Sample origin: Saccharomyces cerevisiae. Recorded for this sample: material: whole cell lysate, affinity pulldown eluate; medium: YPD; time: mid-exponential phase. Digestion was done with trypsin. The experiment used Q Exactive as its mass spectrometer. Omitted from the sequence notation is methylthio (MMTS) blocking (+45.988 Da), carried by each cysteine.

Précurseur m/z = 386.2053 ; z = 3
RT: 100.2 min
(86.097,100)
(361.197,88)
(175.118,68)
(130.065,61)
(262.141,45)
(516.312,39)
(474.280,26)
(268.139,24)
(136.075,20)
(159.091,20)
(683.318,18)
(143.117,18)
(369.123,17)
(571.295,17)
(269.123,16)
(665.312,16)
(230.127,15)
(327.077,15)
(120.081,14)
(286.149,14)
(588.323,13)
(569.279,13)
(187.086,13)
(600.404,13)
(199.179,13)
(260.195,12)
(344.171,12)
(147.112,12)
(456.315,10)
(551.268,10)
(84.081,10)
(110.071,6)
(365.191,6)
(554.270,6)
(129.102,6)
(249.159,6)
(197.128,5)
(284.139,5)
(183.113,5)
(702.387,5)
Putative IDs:
#1 ERPWNIWR (confident)
Molecular formula: C54H77N17O12; Mass error: +0.3 ppm; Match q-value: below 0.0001; From protein: Sedoheptulose 1,7-bisphosphatase (SHB17, P36136); Protein's organism: Saccharomyces cerevisiae; Stretches of unproven order: E1-R2, P3-W4
Explained peaks: 86.097 is imm(L/I); 361.197 is y2; 175.118 is y1; 474.280 is y3; 268.139 is b2-H2O; 159.091 is imm(W); 683.318 is b5; 571.295 is y4-NH3; 269.123 is b2-NH3; 665.312 is b5-H2O; 286.149 is b2; 588.323 is y4; 569.279 is b4; 344.171 is y2-NH3; 551.268 is b4-H2O; 365.191 is b3-H2O; 284.139 is int(PW)